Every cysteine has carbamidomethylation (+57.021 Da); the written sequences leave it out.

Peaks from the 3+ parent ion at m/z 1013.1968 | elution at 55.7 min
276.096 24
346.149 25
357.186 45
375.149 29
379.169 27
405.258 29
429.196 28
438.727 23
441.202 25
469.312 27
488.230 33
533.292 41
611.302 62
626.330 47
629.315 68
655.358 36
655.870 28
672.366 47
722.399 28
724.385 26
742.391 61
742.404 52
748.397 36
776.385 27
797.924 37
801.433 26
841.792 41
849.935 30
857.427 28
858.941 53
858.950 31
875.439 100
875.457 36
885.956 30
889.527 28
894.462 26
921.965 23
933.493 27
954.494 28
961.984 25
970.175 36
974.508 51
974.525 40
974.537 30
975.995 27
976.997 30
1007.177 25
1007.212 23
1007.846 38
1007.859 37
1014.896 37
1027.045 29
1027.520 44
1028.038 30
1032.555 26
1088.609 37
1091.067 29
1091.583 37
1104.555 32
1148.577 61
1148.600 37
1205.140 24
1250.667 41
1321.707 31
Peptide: EGSLELIDKPIFTTGDAYLVVNEEEKK [confident]
Molecular formula: C136H217N31O47 | Calculated monoisotopic mass: 3036.5543 Da | Precursor mass error: +4.7 ppm | Bond coverage: 14 of 26 | Protein match: Gelsolin-like domain-containing protein (NEF87_004102, A0ABY6HY72) | Location: 10-36 | Organism: Candidatus Lokiarchaeum
Matched peaks: 875.439 = y7, 629.315 = b6, 611.302 = b6-H2O, 858.941 = b16^2+, 742.404 = b7, 974.508 = y8, 533.292 = y4, 1250.667 = y10, 1148.600 = y20^2+, 1321.707 = y11, 849.935 = b16-H2O^2+, 885.956 = b17-NH3^2+, 1027.045 = y18^2+, 1091.067 = y19^2+, 722.399 = b13^2+, 857.427 = b8, 776.385 = y6, 975.995 = b18^2+, 724.385 = b7-H2O, 801.433 = b15^2+, 894.462 = b17^2+, 1032.555 = b19^2+, 1007.177 = precursor-H2O^3+, 1205.140 = y21^2+, 921.965 = y16^2+

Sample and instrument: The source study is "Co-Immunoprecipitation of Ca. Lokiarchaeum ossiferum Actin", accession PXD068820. Sample from Candidatus Lokiarchaeum ossiferum. The study asks which proteins interact with the archaeal actin homologue (Lokiactin) in the Asgard archaeon Candidatus Lokiarchaeum ossiferum, as part of work on actin-dependent protrusion dynamics and crawling motility. Formaldehyde-crosslinked enrichment cultures were lysed, and Lokiactin complexes were immunoprecipitated with an anti-Lokiactin antibody, with IgG beads as the negative control, in replicate pull-downs. The digesting enzyme was trypsin. Spectra were acquired on timsTOF HT.